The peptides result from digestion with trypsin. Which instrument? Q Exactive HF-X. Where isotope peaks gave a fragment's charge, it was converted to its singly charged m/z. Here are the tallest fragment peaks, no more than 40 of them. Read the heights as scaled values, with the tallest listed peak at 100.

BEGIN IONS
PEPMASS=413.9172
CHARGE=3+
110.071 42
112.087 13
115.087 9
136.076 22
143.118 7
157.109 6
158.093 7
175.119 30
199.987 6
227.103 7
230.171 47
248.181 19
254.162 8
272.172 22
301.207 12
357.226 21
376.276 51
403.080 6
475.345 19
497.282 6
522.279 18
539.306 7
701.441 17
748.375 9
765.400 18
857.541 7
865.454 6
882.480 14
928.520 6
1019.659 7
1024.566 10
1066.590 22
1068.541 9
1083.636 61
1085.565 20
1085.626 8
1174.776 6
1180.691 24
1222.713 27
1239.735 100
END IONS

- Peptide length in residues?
  8 residues.

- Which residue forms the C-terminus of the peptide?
  K, that is, lysine.

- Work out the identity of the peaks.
  376.276 y1 +K[TMT6plex]; 475.345 y2 +V; 701.441 y4 +PE; 857.541 y5 +R; 1083.636 y7 +PE; 254.162 b2 +RP; 539.306 b4 +ER; 765.400 b6 +PE; 522.279 b4-NH3; 748.375 b6-NH3; 1239.735 p; 112.087 imm(R-NH3); 230.171 whole tag

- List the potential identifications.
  {"RPERPEVK[TMT6plex]": "99%"}

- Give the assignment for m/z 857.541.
  The identity of the m/z 857.541 peak is y5: the last 5 residues (RPEVK), charge 1+.

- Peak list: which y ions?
  y1, y2, y4, y5 and y7.

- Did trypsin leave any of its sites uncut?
  The peptide contains none.

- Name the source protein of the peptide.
  Pleckstrin homology domain-containing family A member 6 (PLEKHA6, Q9Y2H5), residues 222 to 229.